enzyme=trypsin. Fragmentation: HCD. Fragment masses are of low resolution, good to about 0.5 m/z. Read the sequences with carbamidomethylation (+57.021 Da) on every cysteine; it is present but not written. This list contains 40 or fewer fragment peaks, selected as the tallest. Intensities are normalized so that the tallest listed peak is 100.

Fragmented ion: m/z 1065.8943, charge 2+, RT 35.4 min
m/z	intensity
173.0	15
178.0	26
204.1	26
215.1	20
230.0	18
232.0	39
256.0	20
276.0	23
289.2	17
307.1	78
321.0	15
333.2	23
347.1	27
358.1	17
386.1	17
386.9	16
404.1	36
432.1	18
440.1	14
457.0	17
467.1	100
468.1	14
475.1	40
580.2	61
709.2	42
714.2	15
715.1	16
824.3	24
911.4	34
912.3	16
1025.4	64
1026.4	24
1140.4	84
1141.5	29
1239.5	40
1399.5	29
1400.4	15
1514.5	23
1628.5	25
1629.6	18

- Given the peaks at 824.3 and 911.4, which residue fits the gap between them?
  The residue matching the gap of 87.1 is serine (S), residue mass 87.0.

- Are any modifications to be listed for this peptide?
  No modifications to list.

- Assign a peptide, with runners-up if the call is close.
  ACDGVNDCVDNSDELCCK
Estimated confidence: very high, 99%
Other possibilities: -

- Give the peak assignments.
  307.1 (y2 +CK); 467.1 (y3 +C); 580.2 (y4 +L); 709.2 (y5 +E); 824.3 (y6 +D); 911.4 (y7 +S); 1025.4 (y8 +N); 1140.4 (y9 +D); 1239.5 (y10 +V); 1399.5 (y11 +C); 1514.5 (y12 +D); 1628.5 (y13 +N); 232.0 (b2 +AC); 347.1 (b3 +D); 404.1 (b4 +G); 386.1 (b4-H2O); 714.2 (b7-H2O); 715.1 (b7-NH3); 204.1 (a2); 475.1 (a5); 468.1 (y3 iso1); 912.3 (y7 iso1); 1026.4 (y8 iso1); 1141.5 (y9 iso1); 1400.4 (y11 iso1); 1629.6 (y13 iso1)

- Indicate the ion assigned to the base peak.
  The m/z 467.1 peak is y3, meaning the last 3 residues (CCK), charge 1+.

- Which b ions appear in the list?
  b2, b3 and b4.

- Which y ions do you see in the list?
  y2, y3, y4, y5, y6, y7, y8, y9, y10, y11, y12 and y13.

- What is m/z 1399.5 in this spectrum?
  m/z: 1399.5 | Ion: y11 | Description: the last 11 residues (CVDNSDELCCK), charge 1+